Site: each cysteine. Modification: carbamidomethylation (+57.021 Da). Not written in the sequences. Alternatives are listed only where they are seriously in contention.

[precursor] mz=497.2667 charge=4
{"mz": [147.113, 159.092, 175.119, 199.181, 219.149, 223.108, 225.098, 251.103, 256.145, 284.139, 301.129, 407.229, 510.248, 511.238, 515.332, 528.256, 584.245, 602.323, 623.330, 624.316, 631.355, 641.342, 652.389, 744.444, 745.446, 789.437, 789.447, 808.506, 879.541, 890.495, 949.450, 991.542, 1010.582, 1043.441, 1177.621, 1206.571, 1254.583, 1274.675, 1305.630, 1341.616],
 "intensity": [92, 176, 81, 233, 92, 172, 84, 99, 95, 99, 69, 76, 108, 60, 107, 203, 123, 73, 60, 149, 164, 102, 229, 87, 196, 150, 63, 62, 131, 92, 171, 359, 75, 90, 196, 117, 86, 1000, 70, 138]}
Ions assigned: y1 = 175.119; y4 = 515.332; y5 = 652.389; y6 = 789.447; y7 = 890.495; y8 = 991.542; y9 = 1177.621; y10 = 1274.675; b4 = 528.256; b5 = 641.342; b4-18 = 510.248; b5-18 = 623.330; b5-17 = 624.316; internal PW-28 = 256.145; internal PW = 284.139; internal WN = 301.129; Imm-W = 159.092
Best hit: QVWNLAPWTTHHLQVR
How sure: almost certain
Alternatives: n/a
PTMs: none
Chemical formula: C92H136N28O22
Theoretical neutral mass: 1985.0384 Da
Precursor error: -0.4 ppm
Cleavages seen: 10 of 15
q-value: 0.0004
Protein's organism: Nematostella vectensis
Precursor neutral mass: 1985.038 Da
Order taken from the database: Q1-N4, L13-V15

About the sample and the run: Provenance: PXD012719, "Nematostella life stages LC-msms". The sample under study is from Nematostella vectensis. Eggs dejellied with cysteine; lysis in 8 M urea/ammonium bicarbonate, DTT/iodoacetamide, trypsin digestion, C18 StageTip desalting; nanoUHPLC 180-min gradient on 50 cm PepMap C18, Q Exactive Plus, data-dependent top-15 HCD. Proteolysis: trypsin. These are deconvoluted peaks, so an ion of higher charge, the precursor included, can appear at its 1+ m/z.